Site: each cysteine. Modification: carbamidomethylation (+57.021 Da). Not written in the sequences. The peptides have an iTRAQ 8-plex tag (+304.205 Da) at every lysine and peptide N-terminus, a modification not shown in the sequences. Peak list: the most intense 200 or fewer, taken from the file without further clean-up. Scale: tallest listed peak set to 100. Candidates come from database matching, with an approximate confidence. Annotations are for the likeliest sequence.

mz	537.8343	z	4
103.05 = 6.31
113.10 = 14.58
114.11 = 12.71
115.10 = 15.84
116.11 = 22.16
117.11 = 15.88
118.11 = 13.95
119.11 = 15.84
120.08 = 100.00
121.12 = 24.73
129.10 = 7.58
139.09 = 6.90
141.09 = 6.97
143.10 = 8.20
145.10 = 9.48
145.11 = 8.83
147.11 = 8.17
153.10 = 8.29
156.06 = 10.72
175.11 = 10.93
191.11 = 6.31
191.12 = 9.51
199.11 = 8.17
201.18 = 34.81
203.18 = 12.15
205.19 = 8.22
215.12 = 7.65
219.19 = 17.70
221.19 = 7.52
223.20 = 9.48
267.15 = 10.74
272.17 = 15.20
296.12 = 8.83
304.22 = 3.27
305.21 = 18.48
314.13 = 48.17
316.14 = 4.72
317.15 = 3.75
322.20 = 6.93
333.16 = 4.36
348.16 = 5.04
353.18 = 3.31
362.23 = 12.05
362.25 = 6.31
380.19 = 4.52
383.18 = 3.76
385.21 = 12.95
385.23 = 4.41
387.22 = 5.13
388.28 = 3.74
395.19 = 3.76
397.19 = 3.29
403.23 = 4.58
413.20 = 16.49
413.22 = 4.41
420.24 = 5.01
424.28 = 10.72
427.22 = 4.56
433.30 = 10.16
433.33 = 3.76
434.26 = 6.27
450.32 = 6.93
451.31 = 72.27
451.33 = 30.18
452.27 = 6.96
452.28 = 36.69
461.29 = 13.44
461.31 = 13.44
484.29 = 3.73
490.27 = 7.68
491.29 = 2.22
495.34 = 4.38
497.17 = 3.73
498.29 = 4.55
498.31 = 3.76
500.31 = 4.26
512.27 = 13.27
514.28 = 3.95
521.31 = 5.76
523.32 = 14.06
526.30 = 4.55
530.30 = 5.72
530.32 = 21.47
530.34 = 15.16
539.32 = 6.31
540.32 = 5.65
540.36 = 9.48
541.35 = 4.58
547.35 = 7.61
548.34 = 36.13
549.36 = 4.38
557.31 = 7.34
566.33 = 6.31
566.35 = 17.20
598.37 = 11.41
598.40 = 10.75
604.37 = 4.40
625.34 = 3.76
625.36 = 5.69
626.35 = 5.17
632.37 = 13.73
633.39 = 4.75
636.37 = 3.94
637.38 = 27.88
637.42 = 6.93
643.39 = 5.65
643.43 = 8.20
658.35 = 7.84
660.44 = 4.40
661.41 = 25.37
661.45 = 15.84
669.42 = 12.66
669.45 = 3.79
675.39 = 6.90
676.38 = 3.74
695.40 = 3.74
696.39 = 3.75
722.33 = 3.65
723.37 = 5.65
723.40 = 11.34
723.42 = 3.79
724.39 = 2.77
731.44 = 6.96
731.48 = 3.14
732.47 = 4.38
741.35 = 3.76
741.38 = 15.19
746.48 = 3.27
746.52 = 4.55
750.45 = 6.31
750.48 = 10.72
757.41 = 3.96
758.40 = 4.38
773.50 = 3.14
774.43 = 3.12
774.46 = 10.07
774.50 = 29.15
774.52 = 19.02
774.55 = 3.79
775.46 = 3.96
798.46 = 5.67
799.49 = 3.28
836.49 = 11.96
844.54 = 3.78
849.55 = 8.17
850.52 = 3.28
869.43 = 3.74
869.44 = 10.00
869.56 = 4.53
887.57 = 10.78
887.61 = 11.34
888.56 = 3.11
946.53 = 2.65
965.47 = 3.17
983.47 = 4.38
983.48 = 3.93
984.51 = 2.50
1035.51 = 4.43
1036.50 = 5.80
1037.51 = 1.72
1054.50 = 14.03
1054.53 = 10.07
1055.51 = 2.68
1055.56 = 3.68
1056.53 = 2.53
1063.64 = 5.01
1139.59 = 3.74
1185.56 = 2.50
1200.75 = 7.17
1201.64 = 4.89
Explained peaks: 451.31 -> y1 +K, 566.35 -> y2 +D, 637.38 -> y3 +A, 750.45 -> y4 +I, 849.55 -> y5 +V, 1063.64 -> y7 +DV, 362.23 -> b1 +G, 548.34 -> b3 +VS, 661.41 -> b4 +L, 774.50 -> b5 +L, 887.57 -> b6 +L, 523.32 -> y7-H2O^2, 530.32 -> b3-H2O, 869.56 -> b6-H2O, 433.30 -> a2, 296.12 -> int PTD-H2O, 314.13 -> int PTD, 413.20 -> int PTDV, 427.22 -> int LPTD, 512.27 -> int PTDVV, 305.21 -> whole tag, 113.10 -> tag reporter, 114.11 -> tag reporter, 115.10 -> tag reporter, 116.11 -> tag reporter, 117.11 -> tag reporter, 118.11 -> tag reporter, 119.11 -> tag reporter, 121.12 -> tag reporter
Putative IDs:
1. GVSLLLPTDVVIADK	0.99
PTMs: only the fixed ones
Molecular formula: C84[13C]14H170N22[15N]2O28
Calculated monoisotopic mass: 2147.3027 Da
Bond coverage: 11 of 14
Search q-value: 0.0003
Neutral mass: 2147.308 Da
Stretches of unproven order: V2-S3, P7-T8, D9-V10

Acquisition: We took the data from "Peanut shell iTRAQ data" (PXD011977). The material is from Arachis hypogaea. Experimental condition: run type: fraction series; material: shell; extract: high-pH reversed-phase peptide fraction; itraq channels: mixed treatment conditions. Proteins were cut into peptides with trypsin. The experiment used TripleTOF 5600 as its mass spectrometer.